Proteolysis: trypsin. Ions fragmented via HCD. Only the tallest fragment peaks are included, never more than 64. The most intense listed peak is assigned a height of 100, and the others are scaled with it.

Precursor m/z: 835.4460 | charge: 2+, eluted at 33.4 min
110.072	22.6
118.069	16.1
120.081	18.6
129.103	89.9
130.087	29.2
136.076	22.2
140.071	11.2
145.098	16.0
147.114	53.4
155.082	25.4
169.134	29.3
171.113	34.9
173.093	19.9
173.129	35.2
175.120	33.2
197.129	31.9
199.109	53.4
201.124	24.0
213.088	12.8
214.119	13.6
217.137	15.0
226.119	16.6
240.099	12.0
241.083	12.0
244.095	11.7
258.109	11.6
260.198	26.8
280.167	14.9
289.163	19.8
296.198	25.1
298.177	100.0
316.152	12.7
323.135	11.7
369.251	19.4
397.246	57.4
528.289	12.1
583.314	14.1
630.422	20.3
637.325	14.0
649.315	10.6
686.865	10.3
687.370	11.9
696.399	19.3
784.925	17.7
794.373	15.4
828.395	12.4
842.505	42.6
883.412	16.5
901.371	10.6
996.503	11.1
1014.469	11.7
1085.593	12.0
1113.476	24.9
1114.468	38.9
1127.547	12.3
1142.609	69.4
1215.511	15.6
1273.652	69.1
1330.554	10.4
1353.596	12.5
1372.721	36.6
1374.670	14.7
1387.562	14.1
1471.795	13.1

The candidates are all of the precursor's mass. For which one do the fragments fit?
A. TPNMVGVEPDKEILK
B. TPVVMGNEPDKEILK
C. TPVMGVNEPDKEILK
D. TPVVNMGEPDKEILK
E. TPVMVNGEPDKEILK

TPVVMGNEPDKEILK (B). Ion types: b and y; matched: 9 for A, 18 for B, 13 for C, 15 for D and 14 for E.

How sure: confident
Identified fragments:
129.103,y1-H2O
130.087,y1-NH3
147.114,y1
169.134,internal-PV-CO
171.113,a2
197.129,internal-PV
199.109,b2
213.088,internal-PD
244.095,internal-NE
260.198,y2
280.167,b3-H2O
296.198,internal-PVV
298.177,b3
369.251,a4
397.246,b4
528.289,b5
583.314,internal-PDKEI
630.422,y5
637.325,y11++
649.315,b12++
686.865,y12++
687.370,y12++ isotope
696.399,internal-PDKEIL
784.925,y14++
828.395,b8
842.505,y7
1085.593,y9
1142.609,y10
1273.652,y11
1372.721,y12
1471.795,y13